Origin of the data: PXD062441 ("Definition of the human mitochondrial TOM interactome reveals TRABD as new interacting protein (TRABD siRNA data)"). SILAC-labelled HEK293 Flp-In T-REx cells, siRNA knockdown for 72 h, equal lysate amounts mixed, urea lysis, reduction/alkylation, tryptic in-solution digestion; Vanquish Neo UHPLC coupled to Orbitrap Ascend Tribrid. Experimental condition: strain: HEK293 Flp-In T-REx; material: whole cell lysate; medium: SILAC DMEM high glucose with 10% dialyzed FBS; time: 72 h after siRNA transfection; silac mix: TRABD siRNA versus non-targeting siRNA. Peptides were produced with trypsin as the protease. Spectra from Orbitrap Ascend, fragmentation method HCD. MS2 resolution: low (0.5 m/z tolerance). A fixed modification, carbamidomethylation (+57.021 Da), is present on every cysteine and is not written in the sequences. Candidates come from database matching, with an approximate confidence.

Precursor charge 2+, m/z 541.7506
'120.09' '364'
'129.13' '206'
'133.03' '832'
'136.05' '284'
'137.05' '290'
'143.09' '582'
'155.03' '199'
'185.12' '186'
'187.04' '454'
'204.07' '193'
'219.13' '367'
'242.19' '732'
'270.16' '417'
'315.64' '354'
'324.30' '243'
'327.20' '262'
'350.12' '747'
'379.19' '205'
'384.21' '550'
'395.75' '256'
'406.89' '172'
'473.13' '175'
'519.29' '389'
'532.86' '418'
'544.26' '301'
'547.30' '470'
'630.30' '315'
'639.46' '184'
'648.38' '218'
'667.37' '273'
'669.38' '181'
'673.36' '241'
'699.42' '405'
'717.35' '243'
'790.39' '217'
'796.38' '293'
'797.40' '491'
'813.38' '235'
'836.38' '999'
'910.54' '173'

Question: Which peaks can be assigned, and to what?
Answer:
y1 185.12
y4 473.13
y5 544.26
y6 673.36
y7 836.38
a2 219.13
precursor-H2O^2 532.86
imm Y 136.05

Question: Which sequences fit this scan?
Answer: {"FVYEACGAR(+10.01)": 0.99}

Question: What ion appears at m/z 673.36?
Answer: Identity of m/z 673.36: y6 - the last 6 residues (EACGAR), charge 1+.